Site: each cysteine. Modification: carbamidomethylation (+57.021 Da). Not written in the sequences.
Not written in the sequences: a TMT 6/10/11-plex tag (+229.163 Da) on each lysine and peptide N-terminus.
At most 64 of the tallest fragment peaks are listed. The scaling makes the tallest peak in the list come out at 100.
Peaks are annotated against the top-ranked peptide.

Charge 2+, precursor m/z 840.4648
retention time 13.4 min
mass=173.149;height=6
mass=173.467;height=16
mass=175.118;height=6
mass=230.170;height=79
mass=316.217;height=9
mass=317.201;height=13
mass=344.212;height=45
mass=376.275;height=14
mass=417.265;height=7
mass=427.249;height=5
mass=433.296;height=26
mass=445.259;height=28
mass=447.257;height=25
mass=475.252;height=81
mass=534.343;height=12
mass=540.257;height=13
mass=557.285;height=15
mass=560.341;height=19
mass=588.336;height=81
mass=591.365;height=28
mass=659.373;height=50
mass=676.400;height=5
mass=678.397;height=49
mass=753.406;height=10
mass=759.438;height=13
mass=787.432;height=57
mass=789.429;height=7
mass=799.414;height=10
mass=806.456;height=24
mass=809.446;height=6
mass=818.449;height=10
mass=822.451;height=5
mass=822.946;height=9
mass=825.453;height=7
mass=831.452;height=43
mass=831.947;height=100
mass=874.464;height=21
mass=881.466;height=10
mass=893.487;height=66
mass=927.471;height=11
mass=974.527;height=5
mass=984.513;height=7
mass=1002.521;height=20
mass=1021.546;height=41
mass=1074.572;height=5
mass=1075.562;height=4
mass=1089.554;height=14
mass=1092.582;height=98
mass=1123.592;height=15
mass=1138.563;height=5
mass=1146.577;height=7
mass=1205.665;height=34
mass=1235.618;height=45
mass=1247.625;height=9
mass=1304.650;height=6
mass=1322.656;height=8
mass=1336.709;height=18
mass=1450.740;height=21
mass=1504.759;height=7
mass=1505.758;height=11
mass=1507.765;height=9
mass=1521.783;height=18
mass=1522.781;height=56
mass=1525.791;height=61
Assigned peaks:
230.170: cleaved tag
316.217: a1
344.212: b1
376.275: y1
433.296: y2
447.257: a2
475.252: b2
534.343: y3
560.341: a3
588.336: b3
591.365: y4
659.373: b4
678.397: y5
759.438: a5
787.432: b5
789.429: y6-NH3
806.456: y6
831.452: parent-H2O++
831.947: parent-NH3++
874.464: b6
893.487: y7
974.527: a7
984.513: b7-H2O
1002.521: b7
1021.546: y8
1074.572: y9-H2O
1075.562: y9-NH3
1089.554: b8
1092.582: y9
1146.577: b9
1205.665: y10
1247.625: b10
1304.650: b11
1336.709: y11
Assignment: NMIAQSQSGTGK, 0.90
Modifications: only the fixed ones
Theoretical neutral mass: 1678.9078 Da
Bond coverage: 11 of 11
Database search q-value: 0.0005
Source protein: RNA helicase (CTHT_0052410, G0SDN5)
Order not shown by the fragments: none

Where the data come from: Organism: Thermochaetoides thermophila. Experimental condition: strain: CGMCC 3.17990; material: mycelium; medium: CCM medium; time: 3 days growth; temperature: 30, 50 and 55 °C mixed in one TMT set; fraction: 16. Cleavage enzyme: trypsin. Spectra from Q Exactive Plus, fragmentation method HCD.